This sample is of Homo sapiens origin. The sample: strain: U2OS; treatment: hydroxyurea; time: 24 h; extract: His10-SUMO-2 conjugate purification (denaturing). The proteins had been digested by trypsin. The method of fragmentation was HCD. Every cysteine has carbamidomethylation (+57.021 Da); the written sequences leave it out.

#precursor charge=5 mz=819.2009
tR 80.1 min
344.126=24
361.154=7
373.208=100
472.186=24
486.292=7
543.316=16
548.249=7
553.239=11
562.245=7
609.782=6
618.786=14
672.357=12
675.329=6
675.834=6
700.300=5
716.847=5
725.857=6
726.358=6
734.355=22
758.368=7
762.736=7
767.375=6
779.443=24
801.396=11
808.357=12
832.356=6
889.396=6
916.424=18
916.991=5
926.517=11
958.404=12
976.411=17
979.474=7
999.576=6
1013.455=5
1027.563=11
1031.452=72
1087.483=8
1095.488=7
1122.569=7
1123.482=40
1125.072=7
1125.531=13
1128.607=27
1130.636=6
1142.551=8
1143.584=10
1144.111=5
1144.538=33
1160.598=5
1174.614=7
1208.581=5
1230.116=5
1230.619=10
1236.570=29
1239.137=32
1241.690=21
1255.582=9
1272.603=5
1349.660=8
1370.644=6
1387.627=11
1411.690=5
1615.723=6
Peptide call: ALDRCSEGSFLLTTFPRPVTVEPMDQLDDEEGLPEK, 99%
Modifications: only the fixed ones
Error: +4.3 ppm
Matched intensity: 73%
Cleavages seen: 20 of 35
Measured neutral mass: 4090.968 Da
What each peak is:
internal PMD	344.126
y_3	373.208
internal PMDQ	472.186
y_4	486.292
y_5	543.316
b_10-H2O++	553.239
b_10++	562.245
b_11-H2O++	609.782
b_11++	618.786
y_6	672.357
b_12++	675.329
b_12++ isotope	675.834
internal PMDQLD	700.300
b_13-H2O++	716.847
b_13++	725.857
b_13++ isotope	726.358
b_14-H2O++	767.375
y_7	801.396
y_14++	808.357
b_7	832.356
b_8	889.396
y_8	916.424
b_9-H2O	958.404
b_9	976.411
y_9-H2O	1013.455
y_9	1031.452
a_10	1095.488
b_10	1123.482
b_20++	1125.072
y_10	1144.538
b_21++	1174.614
a_11	1208.581
b_22-H2O++	1230.116
b_22-NH3++	1230.619
b_11	1236.570
b_22++	1239.137
y_11-NH3	1255.582
y_11	1272.603
b_12	1349.660
y_12	1387.627
y_14	1615.723